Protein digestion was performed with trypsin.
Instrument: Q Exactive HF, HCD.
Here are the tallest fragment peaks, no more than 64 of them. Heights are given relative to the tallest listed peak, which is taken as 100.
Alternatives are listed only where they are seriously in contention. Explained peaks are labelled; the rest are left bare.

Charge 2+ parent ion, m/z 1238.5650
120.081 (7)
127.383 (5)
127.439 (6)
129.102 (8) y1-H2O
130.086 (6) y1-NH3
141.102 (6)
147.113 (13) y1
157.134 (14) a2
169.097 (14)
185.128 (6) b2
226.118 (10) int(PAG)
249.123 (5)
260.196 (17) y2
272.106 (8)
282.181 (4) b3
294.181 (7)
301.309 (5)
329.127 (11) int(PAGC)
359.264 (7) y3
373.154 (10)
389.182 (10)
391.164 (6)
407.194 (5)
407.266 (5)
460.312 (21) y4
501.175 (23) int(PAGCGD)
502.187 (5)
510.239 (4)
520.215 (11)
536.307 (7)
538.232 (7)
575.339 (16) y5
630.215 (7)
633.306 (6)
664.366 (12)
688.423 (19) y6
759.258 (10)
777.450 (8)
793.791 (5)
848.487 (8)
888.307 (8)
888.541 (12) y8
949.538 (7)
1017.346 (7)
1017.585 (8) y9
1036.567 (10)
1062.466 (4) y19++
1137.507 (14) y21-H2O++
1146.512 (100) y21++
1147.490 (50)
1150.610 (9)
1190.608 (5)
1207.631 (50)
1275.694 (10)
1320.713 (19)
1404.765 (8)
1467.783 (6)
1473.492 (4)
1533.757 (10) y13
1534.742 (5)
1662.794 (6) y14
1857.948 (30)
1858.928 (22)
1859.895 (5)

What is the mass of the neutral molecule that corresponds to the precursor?
Taking the proton mass 1.00728 off the m/z and then multiplying by 2 gives 2475.115 Da.

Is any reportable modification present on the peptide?
No, none to report.

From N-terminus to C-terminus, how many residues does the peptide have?
23 amino acid residues.

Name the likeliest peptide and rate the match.
AIPAGCGDEEEEEEESILDTVLK (0.99)

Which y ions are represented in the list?
y1, y2, y3, y4, y5, y6, y8, y9, y13, y14, y19 and y21.

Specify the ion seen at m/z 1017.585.
At m/z 1017.585: y9, corresponding to the last 9 residues (ESILDTVLK), charge 1+.